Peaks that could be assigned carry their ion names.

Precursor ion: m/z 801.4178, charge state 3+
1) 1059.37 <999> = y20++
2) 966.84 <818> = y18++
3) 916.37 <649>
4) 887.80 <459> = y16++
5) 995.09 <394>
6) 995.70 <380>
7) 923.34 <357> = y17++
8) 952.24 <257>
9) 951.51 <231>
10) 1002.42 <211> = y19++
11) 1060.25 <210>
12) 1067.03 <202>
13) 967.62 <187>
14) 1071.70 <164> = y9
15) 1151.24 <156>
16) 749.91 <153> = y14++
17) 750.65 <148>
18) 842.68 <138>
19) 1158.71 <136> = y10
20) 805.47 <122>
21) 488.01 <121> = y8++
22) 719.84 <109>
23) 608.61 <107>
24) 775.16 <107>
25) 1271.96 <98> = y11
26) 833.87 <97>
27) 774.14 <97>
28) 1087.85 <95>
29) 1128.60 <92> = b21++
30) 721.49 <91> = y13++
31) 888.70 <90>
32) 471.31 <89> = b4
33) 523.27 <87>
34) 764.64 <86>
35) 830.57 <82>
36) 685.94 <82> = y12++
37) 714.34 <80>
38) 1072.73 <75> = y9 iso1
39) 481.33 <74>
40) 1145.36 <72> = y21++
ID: LD[Carbamidomethyl]NASAFQGAVISPHYDSLLVK
Match probability: 50%
Runners-up: [Carbamidomethyl]-LDNASAFQGAVISPHYDSLLVK, 20%
The site of the modification is ambiguous.

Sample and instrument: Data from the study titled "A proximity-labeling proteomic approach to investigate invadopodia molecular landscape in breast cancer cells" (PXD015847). The sample derives from Homo sapiens. Sample conditions: strain: MDA-MB-231; material: cells; extract: avidin pulldown of biotinylated proteins. Digestion: trypsin. What were the spectra measured on? LTQ Orbitrap Velos. MS2 resolution: low (0.5 m/z tolerance).